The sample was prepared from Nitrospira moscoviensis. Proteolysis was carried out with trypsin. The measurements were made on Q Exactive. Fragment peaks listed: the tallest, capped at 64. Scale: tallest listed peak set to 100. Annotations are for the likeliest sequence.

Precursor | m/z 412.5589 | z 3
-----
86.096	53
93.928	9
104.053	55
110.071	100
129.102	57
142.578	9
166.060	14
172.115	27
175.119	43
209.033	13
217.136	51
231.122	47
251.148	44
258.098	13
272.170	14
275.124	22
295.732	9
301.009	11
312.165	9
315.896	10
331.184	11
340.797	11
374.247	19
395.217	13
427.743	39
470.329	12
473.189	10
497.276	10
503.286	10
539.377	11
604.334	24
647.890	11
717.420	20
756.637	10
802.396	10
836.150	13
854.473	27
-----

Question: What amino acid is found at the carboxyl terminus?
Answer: That is arginine (R).

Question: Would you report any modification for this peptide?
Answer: No.

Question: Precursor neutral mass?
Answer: 1234.655 Da = 3 × (m/z − 1.00728).

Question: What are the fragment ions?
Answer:
y1: 175.119
y3: 374.247
y4: 503.286
y5: 604.334
y6: 717.420
y7: 854.473
y7 2+: 427.743
y8 3+: 331.184
a2: 217.136
LH internal: 251.148
HH internal: 275.124
Imm-L/I: 86.096
Imm-M: 104.053
Imm-H: 110.071

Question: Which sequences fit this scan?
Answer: MLHHLTEAKR
Chance of being right: 0.99